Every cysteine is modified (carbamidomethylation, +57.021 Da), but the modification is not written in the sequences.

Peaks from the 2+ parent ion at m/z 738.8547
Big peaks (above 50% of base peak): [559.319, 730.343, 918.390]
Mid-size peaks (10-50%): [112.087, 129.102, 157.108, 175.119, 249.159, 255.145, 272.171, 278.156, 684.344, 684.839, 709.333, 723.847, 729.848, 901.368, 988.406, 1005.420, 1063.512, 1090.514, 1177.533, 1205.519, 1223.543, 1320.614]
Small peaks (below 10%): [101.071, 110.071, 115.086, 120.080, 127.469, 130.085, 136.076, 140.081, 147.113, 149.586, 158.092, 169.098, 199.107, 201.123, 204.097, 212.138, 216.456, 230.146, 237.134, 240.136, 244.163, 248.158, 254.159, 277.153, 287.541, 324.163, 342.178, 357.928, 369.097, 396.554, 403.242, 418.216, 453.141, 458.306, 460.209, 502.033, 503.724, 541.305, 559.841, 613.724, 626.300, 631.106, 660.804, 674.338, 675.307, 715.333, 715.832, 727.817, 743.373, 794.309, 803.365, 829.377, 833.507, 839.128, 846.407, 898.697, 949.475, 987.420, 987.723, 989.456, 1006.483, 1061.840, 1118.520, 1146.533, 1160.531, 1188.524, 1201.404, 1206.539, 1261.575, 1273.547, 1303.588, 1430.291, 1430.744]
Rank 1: RPCGGFQDSLSPR
Certainty: 99%
Mods: only the fixed ones
Chemical formula: C61H97N21O20S
Calculated mass: 1475.6939 Da
Measured neutral mass: 1475.695 Da
Order not shown by the fragments: none
Assignments:
| m/z | ion |
|---|---|
| 175.119 | y1 |
| 272.171 | y2 |
| 559.319 | y5 |
| 674.338 | y6 |
| 949.475 | y8 |
| 1006.483 | y9 |
| 1063.512 | y10 |
| 1223.543 | y11 |
| 1320.614 | y12 |
| 660.804 | y12++ |
| 254.159 | b2 |
| 675.307 | b6 |
| 803.365 | b7 |
| 918.390 | b8 |
| 1005.420 | b9 |
| 1118.520 | b10 |
| 1205.519 | b11 |
| 157.108 | y1-H2O |
| 158.092 | y1-NH3 |
| 255.145 | y2-NH3 |
| 342.178 | y3-NH3 |
| 541.305 | y5-H2O |
| 989.456 | y9-NH3 |
| 1206.539 | y11-NH3 |
| 1303.588 | y12-NH3 |
| 237.134 | b2-NH3 |
| 901.368 | b8-NH3 |
| 987.420 | b9-H2O |
| 988.406 | b9-NH3 |
| 1188.524 | b11-NH3 |
| 1090.514 | a10 |
| 1177.533 | a11 |
| 729.848 | prec-H2O++ |
| 730.343 | prec-NH3++ |
| 201.123 | internal-SL |
| 101.071 | Q immonium |
| 112.087 | R-NH3 immonium |
| 120.080 | F immonium |

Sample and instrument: Recorded for this sample: run type: standard. MS2 fragmentation method: HCD. No biological sample was used; the peptides were synthesised.